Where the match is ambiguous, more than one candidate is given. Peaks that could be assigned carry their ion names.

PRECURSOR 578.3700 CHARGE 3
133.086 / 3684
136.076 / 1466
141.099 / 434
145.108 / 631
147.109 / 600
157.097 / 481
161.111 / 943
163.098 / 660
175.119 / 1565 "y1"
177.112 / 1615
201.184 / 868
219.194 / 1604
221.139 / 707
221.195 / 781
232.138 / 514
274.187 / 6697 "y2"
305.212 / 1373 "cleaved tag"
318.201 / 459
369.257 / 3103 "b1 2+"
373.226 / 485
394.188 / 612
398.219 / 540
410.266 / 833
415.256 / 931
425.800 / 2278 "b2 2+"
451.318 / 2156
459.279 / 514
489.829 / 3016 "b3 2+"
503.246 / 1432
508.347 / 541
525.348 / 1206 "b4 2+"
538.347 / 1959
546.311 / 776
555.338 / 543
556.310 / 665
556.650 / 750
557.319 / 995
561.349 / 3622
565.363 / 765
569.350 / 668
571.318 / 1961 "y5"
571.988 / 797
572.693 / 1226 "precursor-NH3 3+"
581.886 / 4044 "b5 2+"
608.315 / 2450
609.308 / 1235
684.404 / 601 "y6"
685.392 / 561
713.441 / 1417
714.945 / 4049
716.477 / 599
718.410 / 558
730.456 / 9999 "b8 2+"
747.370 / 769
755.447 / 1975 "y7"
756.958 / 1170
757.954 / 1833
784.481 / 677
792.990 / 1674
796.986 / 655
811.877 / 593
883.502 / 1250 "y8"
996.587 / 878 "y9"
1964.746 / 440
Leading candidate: [iTRAQ8plex]-K[iTRAQ8plex]LQALPAEVR
ID confidence: 99%
Formula: C64[13C]14H137N21[15N]2O20
Error: +3.5 ppm
Matched intensity: 43%
Bonds covered: 7 of 9
Protein: Delta-1-pyrroline-5-carboxylate synthase (P5CS, B7GBH2)

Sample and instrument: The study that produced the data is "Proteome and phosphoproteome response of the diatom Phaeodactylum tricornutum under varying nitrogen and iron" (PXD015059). The sample under study is from Phaeodactylum tricornutum. The sample: material: cells. Peptides were produced with trypsin as the protease. Tandem mass spectra were obtained on LTQ Orbitrap Velos.